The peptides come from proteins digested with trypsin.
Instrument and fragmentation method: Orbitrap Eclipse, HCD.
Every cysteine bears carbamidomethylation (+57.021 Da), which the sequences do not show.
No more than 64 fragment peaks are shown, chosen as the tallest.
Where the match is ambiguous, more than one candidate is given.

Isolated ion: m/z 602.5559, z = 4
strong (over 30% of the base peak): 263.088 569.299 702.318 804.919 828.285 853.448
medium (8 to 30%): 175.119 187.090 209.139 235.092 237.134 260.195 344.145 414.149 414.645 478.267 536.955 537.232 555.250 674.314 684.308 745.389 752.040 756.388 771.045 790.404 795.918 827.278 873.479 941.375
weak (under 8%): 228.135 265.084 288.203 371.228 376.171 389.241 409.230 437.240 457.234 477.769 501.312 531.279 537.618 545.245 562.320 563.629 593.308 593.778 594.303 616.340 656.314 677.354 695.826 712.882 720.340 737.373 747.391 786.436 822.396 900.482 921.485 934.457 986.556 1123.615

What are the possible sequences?
HVSSGSFPPSATEHIKEDLNVR [99%]

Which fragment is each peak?
175.119 [y1 +R], 501.312 [y4 +LNV], 616.340 [y5 +D], 745.389 [y6 +E], 873.479 [y7 +K], 437.240 [y7 2+], 986.556 [y8 +I], 1123.615 [y9 +H], 562.320 [y9 2+], 677.354 [y11 2+ +TE], 712.882 [y12 2+ +A], 756.388 [y13 2+ +S], 804.919 [y14 2+ +P], 536.955 [y14 3+], 853.448 [y15 2+ +P], 569.299 [y15 3+], 237.134 [b2 +HV], 555.250 [b6], 702.318 [b7 +F], 747.391 [y13-H2O 2+], 795.918 [y14-H2O 2+], 537.232 [b6-H2O], 684.308 [b7-H2O], 209.139 [a2], 228.135 [int. LN], 371.228 [int. IKE]

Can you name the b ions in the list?
b2, b6 and b7.